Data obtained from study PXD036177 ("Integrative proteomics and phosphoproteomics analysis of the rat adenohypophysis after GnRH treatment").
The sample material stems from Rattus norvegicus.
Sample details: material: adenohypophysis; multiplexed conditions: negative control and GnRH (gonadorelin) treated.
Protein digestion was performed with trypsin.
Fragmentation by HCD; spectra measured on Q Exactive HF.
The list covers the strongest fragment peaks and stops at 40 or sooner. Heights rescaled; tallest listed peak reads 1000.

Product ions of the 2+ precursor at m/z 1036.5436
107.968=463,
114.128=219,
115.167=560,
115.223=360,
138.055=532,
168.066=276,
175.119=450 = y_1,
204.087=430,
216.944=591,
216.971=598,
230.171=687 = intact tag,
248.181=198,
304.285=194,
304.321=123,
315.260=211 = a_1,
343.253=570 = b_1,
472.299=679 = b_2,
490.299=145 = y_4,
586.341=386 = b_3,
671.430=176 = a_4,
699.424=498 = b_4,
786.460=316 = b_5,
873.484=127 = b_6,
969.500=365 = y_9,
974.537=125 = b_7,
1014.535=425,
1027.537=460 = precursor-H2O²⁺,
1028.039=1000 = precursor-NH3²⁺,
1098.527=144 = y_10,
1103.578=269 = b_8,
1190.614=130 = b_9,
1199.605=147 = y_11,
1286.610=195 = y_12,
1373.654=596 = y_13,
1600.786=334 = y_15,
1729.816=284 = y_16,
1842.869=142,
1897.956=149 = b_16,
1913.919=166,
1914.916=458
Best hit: [+229.1629]-LENLSSTESGYTATLTR
Confidence: 99%
Elemental formula: C85[13C]4H147N22[15N]O33
Calculated monoisotopic mass: 2071.0636 Da
Mass error: +4.4 ppm
Intensity explained: 60%
Bonds covered: 11 of 16
Protein: Lysosomal alpha-glucosidase (Gaa, Q6P7A9)
Organism: Rattus norvegicus
Measured neutral mass: 2071.073 Da